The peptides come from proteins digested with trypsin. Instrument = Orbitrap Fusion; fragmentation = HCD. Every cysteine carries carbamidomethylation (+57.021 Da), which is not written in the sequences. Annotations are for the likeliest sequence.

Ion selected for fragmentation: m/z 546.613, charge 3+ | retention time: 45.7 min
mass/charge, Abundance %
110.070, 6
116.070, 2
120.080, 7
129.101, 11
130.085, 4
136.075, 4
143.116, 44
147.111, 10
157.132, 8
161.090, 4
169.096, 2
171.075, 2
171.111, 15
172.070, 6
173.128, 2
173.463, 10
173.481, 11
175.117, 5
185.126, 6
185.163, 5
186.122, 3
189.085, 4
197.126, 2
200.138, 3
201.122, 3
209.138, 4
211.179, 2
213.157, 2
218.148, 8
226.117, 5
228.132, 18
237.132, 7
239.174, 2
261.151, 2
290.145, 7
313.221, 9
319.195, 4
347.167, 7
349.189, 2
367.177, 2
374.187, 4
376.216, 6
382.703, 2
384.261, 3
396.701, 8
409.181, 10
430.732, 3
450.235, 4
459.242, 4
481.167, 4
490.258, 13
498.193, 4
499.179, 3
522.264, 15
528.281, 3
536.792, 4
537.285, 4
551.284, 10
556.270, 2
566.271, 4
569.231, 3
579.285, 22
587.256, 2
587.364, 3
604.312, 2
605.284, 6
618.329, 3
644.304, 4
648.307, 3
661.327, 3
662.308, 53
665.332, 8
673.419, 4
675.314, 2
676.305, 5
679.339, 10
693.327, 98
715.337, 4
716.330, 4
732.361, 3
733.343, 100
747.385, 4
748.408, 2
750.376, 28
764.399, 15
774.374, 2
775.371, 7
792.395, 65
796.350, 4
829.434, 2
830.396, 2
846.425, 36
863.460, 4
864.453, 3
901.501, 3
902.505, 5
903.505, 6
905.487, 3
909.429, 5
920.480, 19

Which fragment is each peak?
147.111: y_1 +K, 218.148: y_2 +A, 319.195: y_3 +T, 376.216: y_4 +G, 490.258: y_5 +N, 605.284: y_6 +D, 662.308: y_7 +G, 733.343: y_8 +A, 367.177: y_8²⁺, 846.425: y_9 +I, 237.132: b_2 +HV, 409.181: b_4 +GD, 522.264: b_5 +L, 579.285: b_6 +G, 290.145: b_6²⁺, 693.327: b_7 +N, 347.167: b_7²⁺, 792.395: b_8 +V, 396.701: b_8²⁺, 129.101: y_1-H2O, 130.085: y_1-NH3, 200.138: y_2-H2O, 201.122: y_2-NH3, 715.337: y_8-H2O, 675.314: b_7-H2O, 676.305: b_7-NH3, 775.371: b_8-NH3, 566.271: b_12-NH3²⁺, 209.138: a_2, 665.332: a_7, 764.399: a_8, 143.116: LG-CO internal, 157.132: IA-CO internal, 171.111: LG internal, 172.070: GN internal, 185.126: IA internal, 185.163: VI-CO internal, 213.157: VI internal, 110.070: H immonium

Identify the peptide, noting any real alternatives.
{"HVGDLGNVIAGDNGTAK": "99%"}